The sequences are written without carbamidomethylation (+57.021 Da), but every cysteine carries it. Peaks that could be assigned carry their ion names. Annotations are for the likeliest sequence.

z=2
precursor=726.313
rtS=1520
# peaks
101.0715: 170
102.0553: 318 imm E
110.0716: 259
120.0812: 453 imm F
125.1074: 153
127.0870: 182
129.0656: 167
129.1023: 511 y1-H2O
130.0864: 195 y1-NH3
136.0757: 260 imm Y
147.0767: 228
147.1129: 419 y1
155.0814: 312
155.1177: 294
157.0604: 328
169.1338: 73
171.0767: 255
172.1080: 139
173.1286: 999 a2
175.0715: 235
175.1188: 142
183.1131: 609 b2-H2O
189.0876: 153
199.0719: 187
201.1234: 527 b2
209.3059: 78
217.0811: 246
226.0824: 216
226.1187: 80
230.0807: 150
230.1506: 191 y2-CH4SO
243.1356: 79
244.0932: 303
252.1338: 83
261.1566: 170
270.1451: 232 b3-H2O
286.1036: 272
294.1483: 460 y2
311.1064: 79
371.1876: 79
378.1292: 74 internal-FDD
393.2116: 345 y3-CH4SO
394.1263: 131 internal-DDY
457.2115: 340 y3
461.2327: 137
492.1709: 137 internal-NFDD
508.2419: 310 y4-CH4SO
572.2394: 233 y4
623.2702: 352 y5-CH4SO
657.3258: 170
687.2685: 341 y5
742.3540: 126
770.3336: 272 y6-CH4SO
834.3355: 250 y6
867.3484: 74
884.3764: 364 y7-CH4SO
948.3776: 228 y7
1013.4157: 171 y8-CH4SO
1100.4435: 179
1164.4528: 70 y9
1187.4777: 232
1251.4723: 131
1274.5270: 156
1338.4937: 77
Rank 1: LSSSENFDDYM[Oxidation]K
Confidence: almost certain, 99%
Mods: oxidation on M11
Elemental formula: C61H90N14O25S
Intensity explained: 58%
Bonds covered: 9 of 11
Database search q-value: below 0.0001
Protein match: Cytosolic fatty-acid binding proteins domain-containing protein (FABP4, A0ABI7W7X0)
Protein positions: 11-22
Species: Felis catus
Residues the ladder does not order: L1-S2, S4-E5

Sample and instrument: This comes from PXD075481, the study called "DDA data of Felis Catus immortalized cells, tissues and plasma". Origin (species): Felis catus. Conditions of this sample: material: brain tissue; health: healthy. The proteins underwent trypsin digestion. Run on Q Exactive HF, fragmented with HCD.